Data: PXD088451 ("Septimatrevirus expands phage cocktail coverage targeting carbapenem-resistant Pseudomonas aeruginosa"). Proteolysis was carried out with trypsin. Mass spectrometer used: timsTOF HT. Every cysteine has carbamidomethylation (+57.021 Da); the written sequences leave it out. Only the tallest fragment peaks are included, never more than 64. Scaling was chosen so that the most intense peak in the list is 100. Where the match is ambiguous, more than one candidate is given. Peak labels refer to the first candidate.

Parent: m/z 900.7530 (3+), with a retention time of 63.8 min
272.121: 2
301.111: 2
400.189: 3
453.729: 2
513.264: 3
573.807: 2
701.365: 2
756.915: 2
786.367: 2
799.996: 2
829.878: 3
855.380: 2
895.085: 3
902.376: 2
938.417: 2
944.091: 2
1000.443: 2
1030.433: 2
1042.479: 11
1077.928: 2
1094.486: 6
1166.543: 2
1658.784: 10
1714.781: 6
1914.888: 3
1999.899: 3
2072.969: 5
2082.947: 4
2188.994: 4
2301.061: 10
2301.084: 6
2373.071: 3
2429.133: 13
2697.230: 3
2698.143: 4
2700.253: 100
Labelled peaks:
272.121: b3
400.189: b5
513.264: b6
701.365: y6
786.367: b9
829.878: b17(2+)
855.380: b10-H2O
895.085: precursor-NH3(3+)
1000.443: b20(2+)
1042.479: y9
1094.486: y20(2+)
1658.784: b17
1714.781: y15
1914.888: y17
1999.899: b20
2072.969: y19
2301.061: y21
2429.133: y23
2700.253: precursor
Potential peptides: {"N[Deamidated]GVGALDASSLSYDHAVPEDPNSVER": 0.85, "none of these": 0.15}
Mods: deamidation on N1
Chemical formula: C113H174N32O45
Share of listed intensity explained: 81%
Cleavages seen: 8 of 25
Precursor neutral mass: 2699.237 Da